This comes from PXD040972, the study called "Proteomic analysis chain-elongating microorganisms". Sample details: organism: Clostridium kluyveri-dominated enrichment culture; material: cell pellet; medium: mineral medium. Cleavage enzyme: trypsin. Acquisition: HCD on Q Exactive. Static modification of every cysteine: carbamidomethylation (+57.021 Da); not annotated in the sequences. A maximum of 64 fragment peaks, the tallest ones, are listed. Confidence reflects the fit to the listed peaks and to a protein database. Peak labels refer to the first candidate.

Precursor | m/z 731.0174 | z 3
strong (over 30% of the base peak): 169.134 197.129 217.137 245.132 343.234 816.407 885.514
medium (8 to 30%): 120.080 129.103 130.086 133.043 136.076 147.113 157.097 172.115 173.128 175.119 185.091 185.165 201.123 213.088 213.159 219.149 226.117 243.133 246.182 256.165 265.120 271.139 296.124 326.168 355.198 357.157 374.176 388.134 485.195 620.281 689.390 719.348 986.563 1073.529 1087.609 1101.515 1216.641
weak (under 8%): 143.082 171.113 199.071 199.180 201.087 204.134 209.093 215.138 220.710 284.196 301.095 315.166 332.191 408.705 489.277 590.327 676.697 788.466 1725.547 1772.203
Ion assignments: 129.10 y1-H2O; 130.09 y1-NH3; 133.04 imm C(cam); 143.08 b2; 147.11 y1; 204.13 y2; 271.14 b3; 315.17 y3-NH3; 332.19 y3; 408.71 y7^2; 620.28 y5; 719.35 y6; 816.41 y7; 1073.53 y10
Candidates: {"AAQVM(+15.99)MENNIGSLPVCQQGK": "45%", "AAQVMM(+15.99)ENNIGSLPVCQQGK": "40%"}